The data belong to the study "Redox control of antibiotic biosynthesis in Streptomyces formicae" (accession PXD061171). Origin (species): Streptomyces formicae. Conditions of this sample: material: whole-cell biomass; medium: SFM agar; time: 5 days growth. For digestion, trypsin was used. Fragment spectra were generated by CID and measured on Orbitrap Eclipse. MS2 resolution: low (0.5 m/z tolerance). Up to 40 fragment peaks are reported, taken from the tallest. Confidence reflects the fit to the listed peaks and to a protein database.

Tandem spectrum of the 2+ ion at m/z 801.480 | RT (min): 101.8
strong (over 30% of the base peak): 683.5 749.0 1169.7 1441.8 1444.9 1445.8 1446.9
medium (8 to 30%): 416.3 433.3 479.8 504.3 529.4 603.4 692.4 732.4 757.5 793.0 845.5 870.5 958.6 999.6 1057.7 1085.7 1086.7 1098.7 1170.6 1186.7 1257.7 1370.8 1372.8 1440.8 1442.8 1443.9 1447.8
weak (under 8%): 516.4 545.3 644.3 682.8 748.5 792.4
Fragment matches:
| m/z | ion |
|---|---|
| 416.3 | y4 |
| 433.3 | b1 |
| 504.3 | b2 |
| 545.3 | y5 |
| 603.4 | b3 |
| 644.3 | y6 |
| 732.4 | b4 |
| 757.5 | y7 |
| 792.4 | precursor-18(2+) |
| 845.5 | b5 |
| 870.5 | y8 |
| 958.6 | b6 |
| 999.6 | y9 |
| 1057.7 | b7 |
| 1098.7 | y10 |
| 1169.7 | y11 |
| 1170.6 | y11+i |
| 1186.7 | b8 |
| 1257.7 | b9 |
| 1370.8 | b10 |
Candidate: (tmtpro)-QAVELLVEAIGR, very high, 99%
Monoisotopic mass: 1600.9473 Da | Protein match: site-specific DNA-methyltransferase (adenine-specific) (KY5_6035, A0A291QHY2) | Neutral mass: 1600.945 Da